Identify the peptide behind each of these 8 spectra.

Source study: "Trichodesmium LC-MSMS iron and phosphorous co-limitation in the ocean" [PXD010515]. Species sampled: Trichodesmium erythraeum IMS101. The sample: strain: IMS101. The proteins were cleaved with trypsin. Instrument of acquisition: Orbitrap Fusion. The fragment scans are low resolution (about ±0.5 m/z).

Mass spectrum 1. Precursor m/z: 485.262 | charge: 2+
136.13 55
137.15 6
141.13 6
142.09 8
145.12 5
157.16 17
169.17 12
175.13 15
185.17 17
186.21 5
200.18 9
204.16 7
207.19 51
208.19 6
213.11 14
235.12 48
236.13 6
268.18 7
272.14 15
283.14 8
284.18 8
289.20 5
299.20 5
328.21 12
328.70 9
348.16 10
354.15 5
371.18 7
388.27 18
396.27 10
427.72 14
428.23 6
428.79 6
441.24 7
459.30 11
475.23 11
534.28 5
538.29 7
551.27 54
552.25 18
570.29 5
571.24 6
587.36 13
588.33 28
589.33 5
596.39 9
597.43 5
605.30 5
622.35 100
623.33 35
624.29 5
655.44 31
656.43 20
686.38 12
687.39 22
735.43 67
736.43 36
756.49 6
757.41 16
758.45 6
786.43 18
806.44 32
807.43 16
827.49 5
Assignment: YAIAYVNR
Reliability: 0.99
Monoisotopic mass: 968.5080 Da
From protein: Transaldolase (Tery_0519, Q118V2)
Location: 125-132
Order not fixed by the main ion series: none
Ion assignments: 175.13: y1, 289.20: y2, 388.27: y3, 551.27: y4, 622.35: y5, 735.43: y6, 806.44: y7, 235.12: b2, 348.16: b3, 157.16: y1-18, 272.14: y2-17, 371.18: y3-17, 534.28: y4-17, 605.30: y5-17, 207.19: a2, 552.25: y4 iso1, 623.33: y5 iso1, 736.43: y6 iso1, 807.43: y7 iso1

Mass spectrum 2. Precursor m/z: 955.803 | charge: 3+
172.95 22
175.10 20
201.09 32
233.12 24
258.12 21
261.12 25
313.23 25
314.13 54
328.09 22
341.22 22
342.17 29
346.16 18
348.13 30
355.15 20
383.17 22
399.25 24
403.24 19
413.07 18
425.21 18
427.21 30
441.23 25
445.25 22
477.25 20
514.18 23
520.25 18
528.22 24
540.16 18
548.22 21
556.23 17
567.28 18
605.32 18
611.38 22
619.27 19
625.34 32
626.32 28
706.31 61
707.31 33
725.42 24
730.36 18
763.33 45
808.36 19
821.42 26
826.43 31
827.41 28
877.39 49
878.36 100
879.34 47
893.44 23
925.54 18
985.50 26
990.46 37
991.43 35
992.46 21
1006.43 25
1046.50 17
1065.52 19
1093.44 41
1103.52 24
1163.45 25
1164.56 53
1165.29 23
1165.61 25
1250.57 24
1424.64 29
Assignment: IAQYSEEEEGINILITALGDSSEEVR
Reliability: 0.90
Monoisotopic mass: 2864.3927 Da
From protein: PBS lyase HEAT-like repeat (Tery_0978, Q117G5)
Location: 225-250
Order not fixed by the main ion series: I1-Q3, Y4-I11, N12-I15, T16-L18, G19-D20, S22-E23, E24-V25
Ion assignments: 175.10: y1, 403.24: y3, 619.27: y5, 706.31: y6, 878.36: y8, 1163.45: y11, 313.23: b3, 625.34: b11(2+), 514.18: y4-18, 985.50: b18-18(2+), 821.42: y7 or b7, 707.31: y6 iso1, 879.34: y8 iso1

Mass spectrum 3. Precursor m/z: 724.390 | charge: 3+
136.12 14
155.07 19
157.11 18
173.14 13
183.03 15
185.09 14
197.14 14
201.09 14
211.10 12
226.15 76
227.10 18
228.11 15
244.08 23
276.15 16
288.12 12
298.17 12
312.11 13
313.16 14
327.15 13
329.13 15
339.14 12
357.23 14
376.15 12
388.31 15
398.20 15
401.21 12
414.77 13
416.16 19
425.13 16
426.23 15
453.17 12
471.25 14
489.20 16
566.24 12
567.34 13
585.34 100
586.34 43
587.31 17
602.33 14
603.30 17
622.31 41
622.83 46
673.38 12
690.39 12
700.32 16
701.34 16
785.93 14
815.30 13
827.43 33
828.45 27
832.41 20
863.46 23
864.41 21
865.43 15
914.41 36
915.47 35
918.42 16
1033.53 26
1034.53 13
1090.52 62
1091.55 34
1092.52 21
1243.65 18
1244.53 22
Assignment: SSAGLIISEASQISPQGTSLPK
Reliability: 0.90
Monoisotopic mass: 2170.1481 Da
From protein: NADH:flavin oxidoreductase/NADH oxidase (Tery_3133, Q10ZR1)
Location: 49-70
Order not fixed by the main ion series: S1-L5, I6-A10, S11-I13, P15-Q16, G17-S19, P21-K22
Ion assignments: 244.08: y2, 357.23: y3, 602.33: y6, 827.43: y8, 914.41: y9, 622.31: y12(2+), 416.16: b5, 226.15: y2-18, 339.14: y3-18, 585.34: y6-17, 398.20: b5-18, 701.34: a8, 586.34: y6-17 iso1

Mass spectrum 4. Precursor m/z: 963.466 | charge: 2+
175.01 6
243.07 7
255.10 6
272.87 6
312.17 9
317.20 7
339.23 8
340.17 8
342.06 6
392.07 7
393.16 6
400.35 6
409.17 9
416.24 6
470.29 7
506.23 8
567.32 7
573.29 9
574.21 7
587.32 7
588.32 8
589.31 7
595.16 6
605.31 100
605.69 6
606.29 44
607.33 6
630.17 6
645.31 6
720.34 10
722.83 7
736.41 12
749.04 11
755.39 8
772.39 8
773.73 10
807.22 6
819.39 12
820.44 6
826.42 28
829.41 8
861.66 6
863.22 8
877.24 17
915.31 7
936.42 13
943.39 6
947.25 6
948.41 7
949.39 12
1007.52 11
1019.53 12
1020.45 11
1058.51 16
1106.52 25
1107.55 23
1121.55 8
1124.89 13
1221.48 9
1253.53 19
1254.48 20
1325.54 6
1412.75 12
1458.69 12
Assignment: LESANSAFSAEVDPVFSR
Reliability: 0.99
Monoisotopic mass: 1924.9167 Da
From protein: DUF1822 domain-containing protein (Tery_4960, Q10V50)
Location: 160-177
Order not fixed by the main ion series: L1-E2, S3-A7, P14-V15, F16-S17
Ion assignments: 175.01: y1, 409.17: y3, 605.31: y5, 720.34: y6, 819.39: y7, 948.41: y8, 1019.53: y9, 1106.52: y10, 1253.53: y11, 243.07: b2, 392.07: y3-17, 587.32: y5-18, 588.32: y5-17, 312.17: b3-18, 645.31: a7

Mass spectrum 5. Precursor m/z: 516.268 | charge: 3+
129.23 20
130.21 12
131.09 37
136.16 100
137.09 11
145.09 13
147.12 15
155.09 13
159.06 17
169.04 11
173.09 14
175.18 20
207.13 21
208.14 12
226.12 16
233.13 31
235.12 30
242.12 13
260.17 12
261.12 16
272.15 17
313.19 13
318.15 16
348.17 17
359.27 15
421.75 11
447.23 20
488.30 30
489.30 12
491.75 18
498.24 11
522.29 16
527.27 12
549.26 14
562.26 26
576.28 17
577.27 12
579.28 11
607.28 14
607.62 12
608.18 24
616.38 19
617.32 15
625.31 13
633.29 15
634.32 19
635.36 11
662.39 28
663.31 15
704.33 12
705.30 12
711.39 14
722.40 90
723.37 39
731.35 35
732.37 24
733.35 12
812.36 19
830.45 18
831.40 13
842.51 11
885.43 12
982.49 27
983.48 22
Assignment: SAYATAPYPHLLDK
Reliability: 0.99
Monoisotopic mass: 1545.7827 Da
From protein: Uncharacterized protein (Tery_4120, Q10X96)
Location: 1491-1504
Order not fixed by the main ion series: S1-A2, Y3-T5, L11-D13
Ion assignments: 147.12: y1, 488.30: y4, 625.31: y5, 313.19: y5(2+), 722.40: y6, 885.43: y7, 982.49: y8, 491.75: y8(2+), 527.27: y9(2+), 159.06: b2, 662.39: b7, 131.09: a2, 136.16: immonium Y, 489.30: y4 iso1, 663.31: b7 iso1, 723.37: y6 iso1

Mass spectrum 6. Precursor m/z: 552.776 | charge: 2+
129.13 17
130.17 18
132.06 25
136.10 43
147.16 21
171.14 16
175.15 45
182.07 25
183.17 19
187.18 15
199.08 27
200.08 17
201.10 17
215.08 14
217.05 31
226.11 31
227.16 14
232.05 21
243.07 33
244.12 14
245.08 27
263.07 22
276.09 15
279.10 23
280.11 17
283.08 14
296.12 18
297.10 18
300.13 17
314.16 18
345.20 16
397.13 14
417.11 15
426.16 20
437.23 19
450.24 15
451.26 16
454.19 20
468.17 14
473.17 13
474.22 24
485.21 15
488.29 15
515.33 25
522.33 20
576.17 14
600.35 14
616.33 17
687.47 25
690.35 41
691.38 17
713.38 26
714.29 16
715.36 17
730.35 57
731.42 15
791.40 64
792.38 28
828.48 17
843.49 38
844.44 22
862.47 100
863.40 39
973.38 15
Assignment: NQATSELWR
Reliability: 0.99
Monoisotopic mass: 1103.5360 Da
From protein: TPR repeat (Tery_3022, Q10ZZ9)
Location: 27-35
Order not fixed by the main ion series: N1-Q2, S5-E6, L7-W8
Ion assignments: 175.15: y1, 474.22: y3, 690.35: y5, 791.40: y6, 862.47: y7, 243.07: b2, 314.16: b3, 226.11: b2-17, 296.12: b3-18, 297.10: b3-17, 397.13: b4-18, 485.21: b5-17, 215.08: a2, 691.38: y5 iso1, 792.38: y6 iso1, 863.40: y7 iso1

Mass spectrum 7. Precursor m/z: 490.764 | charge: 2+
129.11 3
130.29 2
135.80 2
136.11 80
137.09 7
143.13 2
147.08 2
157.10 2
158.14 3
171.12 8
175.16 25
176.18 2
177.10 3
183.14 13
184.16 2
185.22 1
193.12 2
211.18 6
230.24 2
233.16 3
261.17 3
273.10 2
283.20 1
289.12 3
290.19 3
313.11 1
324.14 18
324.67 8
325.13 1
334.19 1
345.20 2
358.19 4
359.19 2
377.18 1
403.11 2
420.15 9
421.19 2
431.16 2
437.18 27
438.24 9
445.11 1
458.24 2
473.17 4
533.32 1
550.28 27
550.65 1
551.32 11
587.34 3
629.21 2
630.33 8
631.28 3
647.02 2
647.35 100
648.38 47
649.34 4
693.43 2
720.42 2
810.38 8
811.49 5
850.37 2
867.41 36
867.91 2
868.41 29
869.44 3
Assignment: IGYPIFDR
Reliability: 0.99
Monoisotopic mass: 979.5127 Da
From protein: Nitrogenase molybdenum-iron protein beta chain (nifK, O84930)
Location: 458-465
Order not fixed by the main ion series: none
Ion assignments: 175.16: y1, 290.19: y2, 437.18: y3, 550.28: y4, 647.35: y5, 324.14: y5(2+), 810.38: y6, 867.41: y7, 171.12: b2, 158.14: y1-17, 273.10: y2-17, 420.15: y3-17, 630.33: y5-17, 143.13: a2, 136.11: immonium Y, 421.19: y3-17 iso1, 438.24: y3 iso1, 631.28: y5-17 iso1, 648.38: y5 iso1, 811.49: y6 iso1

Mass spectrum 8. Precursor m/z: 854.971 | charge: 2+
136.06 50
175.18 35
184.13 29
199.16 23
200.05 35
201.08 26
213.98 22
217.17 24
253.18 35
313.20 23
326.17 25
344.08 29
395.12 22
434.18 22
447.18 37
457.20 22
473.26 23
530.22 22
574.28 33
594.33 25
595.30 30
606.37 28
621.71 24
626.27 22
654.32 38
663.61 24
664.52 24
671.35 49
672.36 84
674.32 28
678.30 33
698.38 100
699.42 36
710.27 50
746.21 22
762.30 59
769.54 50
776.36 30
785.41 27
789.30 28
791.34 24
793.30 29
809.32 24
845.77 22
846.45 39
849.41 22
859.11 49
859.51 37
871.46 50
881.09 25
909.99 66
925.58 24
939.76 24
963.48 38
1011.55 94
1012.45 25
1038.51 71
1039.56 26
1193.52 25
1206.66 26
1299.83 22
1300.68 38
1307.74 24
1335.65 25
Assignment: LRLEADQVLPAEAQR
Reliability: 0.99
Monoisotopic mass: 1707.9268 Da
From protein: Band 7 protein (Tery_0314, Q119N4)
Location: 323-337
Order not fixed by the main ion series: L1-D6, Q7-V8, A13-Q14
Ion assignments: 175.18: y1, 574.28: y5, 671.35: y6, 1011.55: y9, 698.38: b6, 925.58: b8, 1038.51: b9, 1206.66: b11, 1335.65: b12, 654.32: y6-17, 253.18: b2-17, 809.32: b7-17, 1307.74: a12, 846.45: p-18(2+), 699.42: b6 iso1, 1012.45: y9 iso1, 1039.56: b9 iso1